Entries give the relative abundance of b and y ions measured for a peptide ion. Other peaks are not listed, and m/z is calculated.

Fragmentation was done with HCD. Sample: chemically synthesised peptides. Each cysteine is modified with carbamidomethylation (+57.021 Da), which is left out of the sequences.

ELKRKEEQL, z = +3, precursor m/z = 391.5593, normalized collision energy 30
132.102 98 y1
243.134 43 b2
328.216 2 b5²⁺
392.737 12 b6²⁺
457.259 100 b7²⁺
465.772 31 y7²⁺
521.288 47 b8²⁺
655.425 4 b5
784.468 4 b6
913.510 3 b7

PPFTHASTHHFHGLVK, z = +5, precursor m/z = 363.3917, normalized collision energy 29
147.113 100 y1
234.143 7 y6³⁺
246.181 55 y2
279.829 34 y7³⁺
290.648 15 b5²⁺
350.711 19 y6²⁺
359.265 11 y3
411.888 9 y11³⁺
416.287 29 y4
419.240 28 y7²⁺
443.229 21 b4
457.574 40 y12³⁺
466.555 12 b12³⁺
485.562 29 b13³⁺
487.770 30 y8²⁺
491.257 20 y13³⁺
540.279 31 y14³⁺
553.346 25 y5
557.265 24 b10²⁺
581.809 22 y10²⁺
617.328 41 y11²⁺
651.325 10 b6
685.857 14 y12²⁺
700.414 30 y6
837.473 17 y7

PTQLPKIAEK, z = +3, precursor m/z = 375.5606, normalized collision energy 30
147.113 67 y1
199.108 17 b2
276.155 14 y2
327.166 53 b3
343.216 27 y6²⁺
347.193 50 y3
399.758 5 y7²⁺
440.250 38 b4
460.277 51 y4
463.787 6 y8²⁺
514.311 39 y9²⁺
537.303 12 b5
588.372 17 y5
685.424 100 y6
798.508 32 y7

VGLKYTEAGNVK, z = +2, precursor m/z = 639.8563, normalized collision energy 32
147.113 21 y1
157.097 6 b2
246.181 11 y2
270.181 5 b3
360.224 5 y3
396.219 1 b7²⁺
398.276 6 b4
417.246 12 y4
488.283 24 y5
505.269 32 y9²⁺
517.269 3 b10²⁺
561.340 15 b5
561.811 7 y10²⁺
566.803 1 b11²⁺
590.322 19 y11²⁺
617.325 14 y6
662.387 4 b6
718.373 52 y7
791.430 6 b7
862.467 6 b8
881.436 100 y8
919.488 8 b9
1009.531 22 y9
1033.531 14 b10
1122.615 2 y10
1132.600 3 b11
1179.637 3 y11

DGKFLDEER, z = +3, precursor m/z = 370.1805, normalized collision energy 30
173.056 7 b2
175.119 100 y1
301.151 15 b3
304.162 86 y2
433.204 81 y3
448.219 51 b4
497.254 10 y8²⁺
548.231 81 y4
561.303 15 b5
661.315 22 y5
676.330 3 b6
808.384 43 y6

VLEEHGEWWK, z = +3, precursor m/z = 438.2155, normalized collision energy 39
147.113 100 y1
213.160 10 b2
333.192 79 y2
421.701 54 y6²⁺
519.271 30 y3
648.314 4 y4
705.336 65 y5
842.394 28 y6
971.437 10 y7
1100.480 4 y8

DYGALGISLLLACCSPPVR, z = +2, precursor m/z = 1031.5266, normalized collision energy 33
175.119 17 y1
279.098 9 b2
336.119 49 b3
371.240 7 y3
407.156 40 b4
468.293 51 y4
520.240 14 b5
555.325 14 y5
577.262 29 b6
690.346 14 b7
715.356 15 y6
777.378 7 b8
875.386 53 y7
890.462 9 b9
946.423 87 y8
1003.546 7 b10
1059.507 73 y9
1116.630 2 b11
1172.591 58 y10
1285.676 28 y11
1372.708 100 y12
1485.792 13 y13
1542.813 38 y14
1655.897 6 y15

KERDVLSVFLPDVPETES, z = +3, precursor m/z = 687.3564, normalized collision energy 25
106.050 7 y1
235.092 6 y2
336.140 10 y3
371.216 1 b6²⁺
414.732 1 b7²⁺
464.267 7 b8²⁺
529.273 1 b4
537.801 15 b9²⁺
562.235 32 y5
594.343 42 b10²⁺
628.341 1 b5
642.869 2 b11²⁺
700.383 20 b12²⁺
741.425 4 b6
749.917 100 b13²⁺
798.443 2 b14²⁺
862.965 28 b15²⁺
873.384 10 y8
901.962 2 y16²⁺
913.488 18 b16²⁺
927.526 3 b8
978.010 9 b17²⁺
986.468 1 y9
1074.594 3 b9
1187.678 8 b10

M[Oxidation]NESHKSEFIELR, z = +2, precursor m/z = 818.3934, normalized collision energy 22
175.119 37 y1
288.203 94 y2
417.246 29 y3
615.219 28 b5
687.854 30 y11²⁺
743.314 77 b6
893.473 100 y7
959.389 32 b8
1021.568 57 y8
1158.627 25 y9
1245.659 28 y10
1348.584 40 b11
1461.668 24 b12

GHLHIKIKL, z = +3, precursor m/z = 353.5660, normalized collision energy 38
132.102 18 y1
195.088 100 b2
223.119 3 b4²⁺
260.197 38 y2
308.172 59 b3
343.708 1 b6²⁺
373.281 5 y3
376.263 3 y6²⁺
445.231 20 b4
501.376 8 y4
558.315 5 b5
614.460 2 y5
686.410 1 b6
751.519 1 y6

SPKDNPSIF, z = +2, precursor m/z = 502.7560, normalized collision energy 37
166.086 66 y1
185.092 13 b2
271.632 2 b5²⁺
279.170 11 y2
313.187 7 b3
320.158 6 b6²⁺
363.674 4 b7²⁺
428.214 11 b4
542.257 100 b5
639.310 9 b6
726.342 41 b7
839.426 7 b8

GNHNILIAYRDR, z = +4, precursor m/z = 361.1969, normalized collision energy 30
172.072 1 b2
175.119 17 y1
212.090 1 b4²⁺
223.627 1 y3²⁺
265.149 1 y6³⁺
268.632 1 b5²⁺
290.146 3 y2
305.159 4 y4²⁺
309.131 7 b3
340.677 30 y5²⁺
397.219 100 y6²⁺
423.173 25 b4
424.239 1 y10³⁺
453.761 26 y7²⁺
510.303 1 y8²⁺
536.258 13 b5
567.325 2 y9²⁺
609.310 1 y4
649.342 1 b6
680.347 2 y5
793.432 1 y6

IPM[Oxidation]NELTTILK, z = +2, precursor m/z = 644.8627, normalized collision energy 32
147.113 13 y1
211.144 3 b2
260.197 14 y2
358.180 1 b3
373.281 2 y3
466.277 1 y8²⁺
472.222 1 b4
474.329 3 y4
539.794 4 y9²⁺
575.376 5 y5
588.321 100 y10²⁺
601.265 5 b5
688.460 5 y6
714.349 1 b6
815.397 1 b7
817.503 3 y7
916.444 3 b8
931.546 11 y8
1029.529 2 b9
1078.581 6 y9
1142.613 1 b10
1175.634 2 y10